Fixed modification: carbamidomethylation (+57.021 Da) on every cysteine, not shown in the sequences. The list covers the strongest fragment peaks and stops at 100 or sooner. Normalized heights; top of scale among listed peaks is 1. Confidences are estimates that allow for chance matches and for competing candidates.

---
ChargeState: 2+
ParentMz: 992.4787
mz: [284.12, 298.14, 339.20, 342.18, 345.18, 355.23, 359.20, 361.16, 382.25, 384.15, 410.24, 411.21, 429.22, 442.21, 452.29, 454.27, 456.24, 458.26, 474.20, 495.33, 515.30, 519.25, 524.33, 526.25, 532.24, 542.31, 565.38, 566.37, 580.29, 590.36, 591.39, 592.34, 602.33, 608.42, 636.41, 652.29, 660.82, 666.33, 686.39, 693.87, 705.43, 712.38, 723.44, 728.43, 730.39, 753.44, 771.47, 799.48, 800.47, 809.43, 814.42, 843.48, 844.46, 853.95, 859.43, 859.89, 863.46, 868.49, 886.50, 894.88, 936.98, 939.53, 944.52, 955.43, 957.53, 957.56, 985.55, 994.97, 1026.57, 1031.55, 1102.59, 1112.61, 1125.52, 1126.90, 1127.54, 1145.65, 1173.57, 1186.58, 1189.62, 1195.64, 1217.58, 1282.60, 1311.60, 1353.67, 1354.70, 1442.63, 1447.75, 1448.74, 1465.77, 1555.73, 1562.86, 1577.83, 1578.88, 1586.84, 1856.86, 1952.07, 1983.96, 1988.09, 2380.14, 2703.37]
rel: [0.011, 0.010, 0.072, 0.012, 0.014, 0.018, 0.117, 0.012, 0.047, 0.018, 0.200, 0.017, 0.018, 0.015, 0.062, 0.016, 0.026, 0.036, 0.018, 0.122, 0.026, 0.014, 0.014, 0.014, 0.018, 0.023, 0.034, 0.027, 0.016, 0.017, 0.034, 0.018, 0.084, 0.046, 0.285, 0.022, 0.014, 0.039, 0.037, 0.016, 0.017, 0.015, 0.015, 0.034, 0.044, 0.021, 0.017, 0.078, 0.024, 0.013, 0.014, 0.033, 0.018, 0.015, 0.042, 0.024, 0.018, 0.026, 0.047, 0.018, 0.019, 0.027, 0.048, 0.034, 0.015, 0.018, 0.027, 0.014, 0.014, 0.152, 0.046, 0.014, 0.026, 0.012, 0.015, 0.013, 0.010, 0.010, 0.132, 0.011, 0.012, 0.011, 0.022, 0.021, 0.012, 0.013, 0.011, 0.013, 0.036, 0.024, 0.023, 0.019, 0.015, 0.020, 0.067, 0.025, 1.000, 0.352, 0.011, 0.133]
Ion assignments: 519.25 [y4], 666.33 [y5 +F], 955.43 [y8 +SSD], 1125.52 [y10 +GL], 1311.60 [y11 +W], 1442.63 [y12 +M], 1555.73 [y13 +L], 859.89 [y14²⁺ +Y], 429.22 [b3 +KHY], 542.31 [b4 +L], 859.43 [b6 +MW], 526.25 [y9-NH3²⁺], 411.21 [b3-H2O], 1186.58 [b10-NH3]
Shortlist:
1. KHYLMWGLSSDFWGEK [0.70]
2. other [0.30]
Precursor neutral mass: 1982.943 Da

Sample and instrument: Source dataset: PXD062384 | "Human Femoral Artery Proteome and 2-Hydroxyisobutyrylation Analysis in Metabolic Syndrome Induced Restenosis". The sample derives from Homo sapiens. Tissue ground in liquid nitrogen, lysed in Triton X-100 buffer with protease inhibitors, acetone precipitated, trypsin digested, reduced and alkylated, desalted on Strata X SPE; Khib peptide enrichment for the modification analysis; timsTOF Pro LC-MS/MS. Enzymatic digestion was performed using trypsin. Instrument for these spectra: timsTOF Pro. Peaks come from MaxQuant's processed lists, in which most multiply charged fragments are given as 1+.